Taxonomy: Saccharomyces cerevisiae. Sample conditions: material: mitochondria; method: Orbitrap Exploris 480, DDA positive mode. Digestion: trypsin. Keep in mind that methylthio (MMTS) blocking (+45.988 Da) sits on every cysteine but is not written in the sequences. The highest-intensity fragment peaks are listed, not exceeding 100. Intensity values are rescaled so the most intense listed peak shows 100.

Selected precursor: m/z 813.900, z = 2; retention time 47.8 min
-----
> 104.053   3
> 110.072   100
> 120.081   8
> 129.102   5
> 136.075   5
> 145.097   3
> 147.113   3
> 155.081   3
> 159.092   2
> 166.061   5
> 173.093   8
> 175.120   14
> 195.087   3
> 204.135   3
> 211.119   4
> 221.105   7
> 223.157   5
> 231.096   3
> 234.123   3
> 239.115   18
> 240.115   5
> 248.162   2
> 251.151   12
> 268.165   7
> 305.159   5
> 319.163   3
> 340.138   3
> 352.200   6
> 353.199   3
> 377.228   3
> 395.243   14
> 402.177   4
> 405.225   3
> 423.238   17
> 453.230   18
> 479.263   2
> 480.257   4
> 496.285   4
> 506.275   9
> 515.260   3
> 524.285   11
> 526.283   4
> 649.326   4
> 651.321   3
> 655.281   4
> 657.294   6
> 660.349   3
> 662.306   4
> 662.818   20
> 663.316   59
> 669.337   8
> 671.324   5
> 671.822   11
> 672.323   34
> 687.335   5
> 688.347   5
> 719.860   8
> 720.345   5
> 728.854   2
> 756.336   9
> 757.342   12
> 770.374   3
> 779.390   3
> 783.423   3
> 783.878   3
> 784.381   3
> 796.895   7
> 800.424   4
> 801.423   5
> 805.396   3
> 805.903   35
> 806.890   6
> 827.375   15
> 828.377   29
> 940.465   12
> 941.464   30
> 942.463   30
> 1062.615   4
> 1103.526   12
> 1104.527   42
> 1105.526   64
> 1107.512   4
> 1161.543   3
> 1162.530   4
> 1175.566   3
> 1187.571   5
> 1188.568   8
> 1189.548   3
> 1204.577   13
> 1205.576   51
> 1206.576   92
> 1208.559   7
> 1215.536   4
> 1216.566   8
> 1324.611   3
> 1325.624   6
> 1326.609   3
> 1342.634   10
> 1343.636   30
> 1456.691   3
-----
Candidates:
1. ATIHTYLATSDMFR - near certain
Calculated monoisotopic mass: 1625.7872 Da
Share of listed intensity explained: 30%
Cleavages seen: 10 of 13
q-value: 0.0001
Labelled peaks:
110.072,imm. H
453.230,y3
423.238,b4
827.375,y7
175.120,y1
395.243,a4
1204.577,y10
940.465,y8
1103.526,y9
524.285,b5
506.275,b5-H2O
756.336,y6
173.093,b2
669.337,b6-H2O
120.081,imm. F
268.165,b3-H2O
352.200,int. TIH
687.335,b6
671.324,y11^2+
136.075,imm. Y
305.159,y2-NH3
655.281,y5
800.424,b7
662.306,y11-H2O^2+
402.177,int. HTY
145.097,a2
405.225,b4-H2O
1324.611,y11-NH3
515.260,int. IHTY
805.396,precursor-NH3^2+
155.081,b2-H2O
104.053,imm. M